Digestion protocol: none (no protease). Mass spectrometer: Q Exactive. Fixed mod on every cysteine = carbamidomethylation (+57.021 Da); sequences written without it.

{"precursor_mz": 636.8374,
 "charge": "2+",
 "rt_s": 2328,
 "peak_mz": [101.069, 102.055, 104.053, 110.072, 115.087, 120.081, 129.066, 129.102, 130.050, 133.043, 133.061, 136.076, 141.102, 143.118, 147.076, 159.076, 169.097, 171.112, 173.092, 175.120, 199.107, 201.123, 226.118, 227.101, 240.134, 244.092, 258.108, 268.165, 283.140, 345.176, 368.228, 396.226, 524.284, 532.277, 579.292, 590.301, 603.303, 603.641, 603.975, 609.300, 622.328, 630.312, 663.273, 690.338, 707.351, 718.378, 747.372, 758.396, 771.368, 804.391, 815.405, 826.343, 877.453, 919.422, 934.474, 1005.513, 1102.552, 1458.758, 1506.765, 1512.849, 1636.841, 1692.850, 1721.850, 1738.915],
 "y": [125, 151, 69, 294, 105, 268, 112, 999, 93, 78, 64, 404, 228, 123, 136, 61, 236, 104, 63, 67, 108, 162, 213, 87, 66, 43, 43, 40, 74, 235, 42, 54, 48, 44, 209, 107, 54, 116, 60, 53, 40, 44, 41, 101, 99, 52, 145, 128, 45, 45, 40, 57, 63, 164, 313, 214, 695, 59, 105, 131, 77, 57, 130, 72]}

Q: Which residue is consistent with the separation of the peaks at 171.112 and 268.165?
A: The spacing comes out at 97.053. That corresponds to proline (P), residue mass 97.053.

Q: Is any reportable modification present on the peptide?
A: Nope.

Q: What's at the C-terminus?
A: It is threonine (T).

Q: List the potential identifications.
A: {"GLPAGGIQPHPQT": "very strong, 99%"}

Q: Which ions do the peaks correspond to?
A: 102.055 [y1-H2O+] | 110.072 [H immonium] | 143.118 [a2+] | 171.112 [b2+] | 226.118 [internal PAG] | 268.165 [b3+] | 283.140 [internal PAGG] | 345.176 [y3+] | 368.228 [a5+] | 396.226 [b5+] | 524.284 [internal PAGGIQ] | 579.292 [y5+] | 707.351 [y6+] | 877.453 [y8+] | 934.474 [y9+] | 1005.513 [y10+] | 1102.552 [y11+]

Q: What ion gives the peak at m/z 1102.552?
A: The peak at m/z 1102.552 is assigned to y11+, which represents the last 11 residues (PAGGIQPHPQT), charge 1+.

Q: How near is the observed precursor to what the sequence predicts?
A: Theoretical m/z 636.8384; mass error -1.6 ppm.

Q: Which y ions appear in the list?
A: y3, y5, y6, y8, y9, y10 and y11.

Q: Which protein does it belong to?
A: CD2-associated protein (Cd2ap, Q9JLQ0), residues 89 to 101.